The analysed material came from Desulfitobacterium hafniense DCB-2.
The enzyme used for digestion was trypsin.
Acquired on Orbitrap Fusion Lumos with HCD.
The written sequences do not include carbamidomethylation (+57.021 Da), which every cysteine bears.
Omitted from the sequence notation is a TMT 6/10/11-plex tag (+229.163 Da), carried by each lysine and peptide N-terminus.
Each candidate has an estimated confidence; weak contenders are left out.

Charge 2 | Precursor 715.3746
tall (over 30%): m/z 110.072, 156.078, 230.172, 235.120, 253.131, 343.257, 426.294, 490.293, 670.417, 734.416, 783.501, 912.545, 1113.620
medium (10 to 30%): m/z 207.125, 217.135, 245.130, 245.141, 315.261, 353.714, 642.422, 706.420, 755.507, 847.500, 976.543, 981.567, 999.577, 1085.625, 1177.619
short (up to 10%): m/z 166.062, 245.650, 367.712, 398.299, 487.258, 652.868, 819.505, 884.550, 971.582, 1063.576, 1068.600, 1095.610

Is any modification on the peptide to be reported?
Yes, it carries oxidation on M2.

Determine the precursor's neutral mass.
Using (m/z − 1.00728) × 2, the mass is 1428.735 Da.

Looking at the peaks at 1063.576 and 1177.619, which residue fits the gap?
That is a gap of 114.043, so it matches asparagine (N) (residue mass 114.043).

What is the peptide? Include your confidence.
LM(ox)PFIESNPH, confident

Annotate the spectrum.
m/z 110.072: imm H
m/z 156.078: y1
m/z 217.135: int(PF-CO)
m/z 230.172: tag ion
m/z 235.120: y2-H2O
m/z 245.130: int(PF)
m/z 253.131: y2
m/z 315.261: a1
m/z 343.257: b1
m/z 426.294: b2-CH4SO
m/z 487.258: int(PFIE)
m/z 490.293: b2
m/z 670.417: b4-CH4SO
m/z 706.420: a4
m/z 734.416: b4
m/z 783.501: b5-CH4SO
m/z 819.505: a5
m/z 847.500: b5
m/z 912.545: b6-CH4SO
m/z 976.543: b6
m/z 999.577: b7-CH4SO
m/z 1063.576: b7
m/z 1113.620: b8-CH4SO
m/z 1177.619: b8

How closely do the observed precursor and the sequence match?
m/z (calc) = 715.3710; error = +5.0 ppm.